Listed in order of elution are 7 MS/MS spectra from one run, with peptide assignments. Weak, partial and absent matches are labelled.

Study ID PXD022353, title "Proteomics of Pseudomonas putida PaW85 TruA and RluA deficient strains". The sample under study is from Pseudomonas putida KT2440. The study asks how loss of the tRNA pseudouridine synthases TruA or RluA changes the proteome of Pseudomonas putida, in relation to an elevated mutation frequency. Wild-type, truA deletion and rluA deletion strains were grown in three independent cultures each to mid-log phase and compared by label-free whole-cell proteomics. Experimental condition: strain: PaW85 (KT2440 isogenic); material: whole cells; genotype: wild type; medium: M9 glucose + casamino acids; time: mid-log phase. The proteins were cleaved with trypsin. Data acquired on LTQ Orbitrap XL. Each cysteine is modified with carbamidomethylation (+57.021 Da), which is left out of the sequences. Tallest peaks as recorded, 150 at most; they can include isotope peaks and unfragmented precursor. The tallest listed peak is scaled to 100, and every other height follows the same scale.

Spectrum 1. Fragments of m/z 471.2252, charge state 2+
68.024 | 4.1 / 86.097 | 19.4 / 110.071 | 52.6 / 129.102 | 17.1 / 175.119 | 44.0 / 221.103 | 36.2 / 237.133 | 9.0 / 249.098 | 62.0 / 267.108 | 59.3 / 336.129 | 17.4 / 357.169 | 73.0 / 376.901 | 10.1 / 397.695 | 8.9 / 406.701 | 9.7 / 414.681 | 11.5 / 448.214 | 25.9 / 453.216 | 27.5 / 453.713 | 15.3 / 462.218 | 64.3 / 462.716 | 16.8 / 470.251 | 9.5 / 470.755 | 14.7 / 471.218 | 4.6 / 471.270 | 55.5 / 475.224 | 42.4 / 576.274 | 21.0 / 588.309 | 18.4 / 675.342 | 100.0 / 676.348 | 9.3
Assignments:
y1+	175.119
y4+	475.224
y5+	588.309
y6+	675.342
y7++	406.701
b2+	267.108
y7-H2O++	397.695
b2-H2O+	249.098
b3-H2O+	336.129
parent-H2O++	462.218
L/I immonium	86.097
H immonium	110.071
parent-H2O++ isotope	462.716
y6+ isotope	676.348
Likeliest peptide: EHSLGQDR
Match confidence: leaning
Close rivals: EHSIGQDR - doubtful

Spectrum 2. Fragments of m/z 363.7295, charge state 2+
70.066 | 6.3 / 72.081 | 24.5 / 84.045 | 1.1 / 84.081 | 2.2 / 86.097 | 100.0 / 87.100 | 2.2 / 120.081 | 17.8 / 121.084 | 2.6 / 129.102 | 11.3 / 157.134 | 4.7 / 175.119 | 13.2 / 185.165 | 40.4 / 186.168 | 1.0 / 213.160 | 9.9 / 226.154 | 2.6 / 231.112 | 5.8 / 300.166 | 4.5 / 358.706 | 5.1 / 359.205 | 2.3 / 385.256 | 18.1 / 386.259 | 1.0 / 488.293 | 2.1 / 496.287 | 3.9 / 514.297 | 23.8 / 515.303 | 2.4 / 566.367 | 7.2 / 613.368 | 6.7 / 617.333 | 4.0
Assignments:
y5+	514.297
y6+	613.368
b2+	213.160
y1-H2O+	129.102
a2+	185.165
P immonium	70.066
V immonium	72.081
Q-NH3 immonium	84.045
K-NH3 immonium	84.081
L/I immonium	86.097
L/I immonium isotope	87.100
a2+ isotope	186.168
y5+ isotope	515.303
Likeliest peptide: LVAPQAK
Match confidence: doubtful

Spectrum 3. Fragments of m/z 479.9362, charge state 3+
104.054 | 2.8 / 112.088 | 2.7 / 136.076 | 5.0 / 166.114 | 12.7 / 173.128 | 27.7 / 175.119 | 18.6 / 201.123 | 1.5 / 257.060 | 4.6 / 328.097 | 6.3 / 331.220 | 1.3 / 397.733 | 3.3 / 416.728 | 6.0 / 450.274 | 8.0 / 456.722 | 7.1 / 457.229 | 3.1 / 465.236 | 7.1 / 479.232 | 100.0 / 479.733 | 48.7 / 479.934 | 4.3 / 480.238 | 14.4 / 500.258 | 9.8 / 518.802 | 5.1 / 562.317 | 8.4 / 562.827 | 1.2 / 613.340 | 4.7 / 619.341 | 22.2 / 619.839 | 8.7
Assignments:
y1+	175.119
y8++	450.274
y9++	518.802
y10++	562.317
y11++	619.341
b2+	201.123
y5-NH3+	613.340
a2+	173.128
parent+++	479.934
R-NH3 immonium	112.088
y11++ isotope	619.839
Likeliest peptide: SLNSHGIVAIRDR
Match confidence: fairly confident

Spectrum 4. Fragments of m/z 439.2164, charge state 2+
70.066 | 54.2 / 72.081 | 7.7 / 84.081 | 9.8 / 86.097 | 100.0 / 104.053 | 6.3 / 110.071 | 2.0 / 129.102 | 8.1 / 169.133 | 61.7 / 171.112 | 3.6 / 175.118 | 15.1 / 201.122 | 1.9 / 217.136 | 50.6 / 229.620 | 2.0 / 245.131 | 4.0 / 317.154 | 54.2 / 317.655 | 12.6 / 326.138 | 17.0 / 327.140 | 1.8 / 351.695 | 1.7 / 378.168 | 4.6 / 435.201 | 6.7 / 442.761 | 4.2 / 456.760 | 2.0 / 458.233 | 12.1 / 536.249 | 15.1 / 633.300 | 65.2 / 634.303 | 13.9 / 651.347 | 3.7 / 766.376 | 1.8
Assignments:
y1+	175.118
y3+	435.201
y4+	536.249
y5+	633.300
y5++	317.154
b2+	245.131
a2+	217.136
P immonium	70.066
L/I immonium	86.097
M immonium	104.053
y5++ isotope	317.655
y5+ isotope	634.303
Likeliest peptide: LMPTMER
Match confidence: leaning

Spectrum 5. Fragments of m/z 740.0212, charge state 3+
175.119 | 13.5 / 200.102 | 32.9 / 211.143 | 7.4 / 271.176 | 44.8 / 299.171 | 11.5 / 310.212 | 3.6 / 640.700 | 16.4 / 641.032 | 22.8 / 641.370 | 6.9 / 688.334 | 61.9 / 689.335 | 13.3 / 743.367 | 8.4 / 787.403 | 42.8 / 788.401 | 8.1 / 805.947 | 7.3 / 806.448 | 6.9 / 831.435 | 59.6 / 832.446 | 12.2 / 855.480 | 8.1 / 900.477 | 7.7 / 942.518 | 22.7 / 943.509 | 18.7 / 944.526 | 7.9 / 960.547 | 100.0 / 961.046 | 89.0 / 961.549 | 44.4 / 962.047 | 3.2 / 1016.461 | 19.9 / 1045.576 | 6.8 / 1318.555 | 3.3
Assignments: nothing assigned
Likeliest peptide: not identified

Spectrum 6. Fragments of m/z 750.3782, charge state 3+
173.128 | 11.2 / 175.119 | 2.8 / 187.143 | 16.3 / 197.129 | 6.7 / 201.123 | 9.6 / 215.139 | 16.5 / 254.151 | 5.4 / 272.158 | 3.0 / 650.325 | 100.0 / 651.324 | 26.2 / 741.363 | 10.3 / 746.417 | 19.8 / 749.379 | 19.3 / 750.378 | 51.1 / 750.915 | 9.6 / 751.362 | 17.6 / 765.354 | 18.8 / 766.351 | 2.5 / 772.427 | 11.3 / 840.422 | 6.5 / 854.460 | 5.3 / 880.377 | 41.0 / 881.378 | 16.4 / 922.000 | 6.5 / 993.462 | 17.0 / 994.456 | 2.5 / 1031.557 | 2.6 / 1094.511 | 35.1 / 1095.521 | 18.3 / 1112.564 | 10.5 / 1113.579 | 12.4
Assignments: nothing assigned
Likeliest peptide: unknown

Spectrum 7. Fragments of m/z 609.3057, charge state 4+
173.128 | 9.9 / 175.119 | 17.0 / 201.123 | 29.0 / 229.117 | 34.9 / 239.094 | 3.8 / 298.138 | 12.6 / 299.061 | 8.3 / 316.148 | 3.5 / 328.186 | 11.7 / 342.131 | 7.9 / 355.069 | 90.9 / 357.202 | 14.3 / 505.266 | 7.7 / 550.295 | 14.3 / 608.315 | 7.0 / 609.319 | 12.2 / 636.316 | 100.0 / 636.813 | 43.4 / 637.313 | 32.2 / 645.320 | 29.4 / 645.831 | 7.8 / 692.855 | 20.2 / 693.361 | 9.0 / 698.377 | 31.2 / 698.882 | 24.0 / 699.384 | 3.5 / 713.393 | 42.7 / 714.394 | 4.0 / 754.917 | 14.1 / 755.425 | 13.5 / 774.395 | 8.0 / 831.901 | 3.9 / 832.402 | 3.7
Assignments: nothing assigned
Likeliest peptide: unassigned